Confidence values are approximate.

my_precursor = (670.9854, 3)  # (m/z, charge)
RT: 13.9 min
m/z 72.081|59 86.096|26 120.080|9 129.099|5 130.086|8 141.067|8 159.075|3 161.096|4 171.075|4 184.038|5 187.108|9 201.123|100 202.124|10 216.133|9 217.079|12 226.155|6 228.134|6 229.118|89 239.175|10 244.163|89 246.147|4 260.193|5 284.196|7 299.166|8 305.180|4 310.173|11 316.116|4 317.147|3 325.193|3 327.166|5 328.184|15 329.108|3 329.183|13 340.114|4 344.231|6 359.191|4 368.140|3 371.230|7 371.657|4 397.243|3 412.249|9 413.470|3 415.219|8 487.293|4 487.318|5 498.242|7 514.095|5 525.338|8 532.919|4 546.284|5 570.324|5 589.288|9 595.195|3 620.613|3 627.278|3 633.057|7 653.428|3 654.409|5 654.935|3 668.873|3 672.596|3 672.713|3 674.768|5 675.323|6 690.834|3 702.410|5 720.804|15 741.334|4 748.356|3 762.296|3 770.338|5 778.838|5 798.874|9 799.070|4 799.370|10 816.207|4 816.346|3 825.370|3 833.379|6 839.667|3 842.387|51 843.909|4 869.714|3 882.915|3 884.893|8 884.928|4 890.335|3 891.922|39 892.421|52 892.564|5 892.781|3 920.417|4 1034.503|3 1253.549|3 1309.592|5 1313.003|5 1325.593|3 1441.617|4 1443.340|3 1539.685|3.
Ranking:
1. DIVSTDAEFDESSKKDPK (99%)
Elemental formula: C85H135N21O35; Calculated monoisotopic mass: 2009.9429 Da; Error: -4.3 ppm; Intensity explained: 63%; Species: Equus caballus; Observed mass: 2009.934 Da; Residues the ladder does not order: D1-I2, A7-S12, S13-K14, P17-K18
Annotated peaks: imm V = 72.08, imm L/I = 86.10, imm F = 120.08, y1-NH3 = 130.09, internal VS = 187.11, a2 = 201.12, internal SK = 216.13, y2-H2O = 226.16, b2 = 229.12, y2 = 244.16, b3-H2O = 310.17, b3 = 328.18, internal SKK = 344.23, y3 = 359.19, b4 = 415.22, y4 = 487.29, y12(2+) = 690.83, y6 = 702.41, y13(2+) = 748.36, y14(2+) = 798.87, y14(2+)+i = 799.37, y15-H2O(2+) = 833.38, y15(2+) = 842.39, y16-H2O(2+) = 882.92, y16(2+) = 891.92, y16(2+)+i = 892.42

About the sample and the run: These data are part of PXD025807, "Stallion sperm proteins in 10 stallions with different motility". The sample was sourced from Equus caballus. Proteins were cut into peptides with trypsin. The spectra were recorded with CID fragmentation.